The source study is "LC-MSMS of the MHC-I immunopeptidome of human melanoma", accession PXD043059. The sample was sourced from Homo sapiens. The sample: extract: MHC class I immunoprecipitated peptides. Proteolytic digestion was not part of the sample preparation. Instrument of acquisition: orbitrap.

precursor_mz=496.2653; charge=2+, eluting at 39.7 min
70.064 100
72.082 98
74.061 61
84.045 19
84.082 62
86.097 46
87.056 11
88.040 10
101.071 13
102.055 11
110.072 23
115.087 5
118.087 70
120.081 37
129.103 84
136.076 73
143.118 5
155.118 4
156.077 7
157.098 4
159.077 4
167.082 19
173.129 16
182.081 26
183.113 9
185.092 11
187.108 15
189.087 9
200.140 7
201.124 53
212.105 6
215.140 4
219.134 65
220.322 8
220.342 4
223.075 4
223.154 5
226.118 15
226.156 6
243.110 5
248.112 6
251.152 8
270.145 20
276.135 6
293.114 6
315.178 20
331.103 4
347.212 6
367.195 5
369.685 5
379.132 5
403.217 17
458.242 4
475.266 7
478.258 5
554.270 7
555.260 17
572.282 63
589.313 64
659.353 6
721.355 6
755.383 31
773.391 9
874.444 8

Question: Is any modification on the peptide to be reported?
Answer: No reportable modification.

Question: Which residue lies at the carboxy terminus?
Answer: Valine, symbol V.

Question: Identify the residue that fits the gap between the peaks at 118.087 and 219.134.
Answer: Gap of 101.047 observed, consistent with residue mass 101.048 for threonine (T).

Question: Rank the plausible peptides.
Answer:
- KAFQNPSTV (99%)

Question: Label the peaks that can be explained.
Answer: 118.087 = y1; 219.134 = y2; 403.217 = y4; 200.140 = b2; 347.212 = b3; 475.266 = b4; 589.313 = b5; 773.391 = b7; 874.444 = b8; 201.124 = y2-H2O; 183.113 = b2-NH3; 458.242 = b4-NH3; 572.282 = b5-NH3; 755.383 = b7-H2O; 157.098 = int(PS-CO); 167.082 = int(PS-H2O); 185.092 = int(PS); 189.087 = int(ST); 212.105 = int(NP); 243.110 = int(QN); 276.135 = int(FQ); 70.064 = imm P; 72.082 = imm V; 74.061 = imm T; 84.045 = imm Q-NH3; 84.082 = imm K-NH3; 87.056 = imm N; 101.071 = imm Q; 120.081 = imm F

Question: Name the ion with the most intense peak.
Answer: Assignment for m/z 70.064: imm P, i.e. the immonium ion of proline.

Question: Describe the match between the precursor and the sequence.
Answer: Calculated m/z: 496.2640; error: +2.6 ppm.

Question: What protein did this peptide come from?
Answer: Kinesin-like protein KIF18A (KIF18A, Q8NI77), residues 712 to 720.

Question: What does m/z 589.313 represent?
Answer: Assignment for m/z 589.313: b5, i.e. the first 5 residues (KAFQN), charge 1+.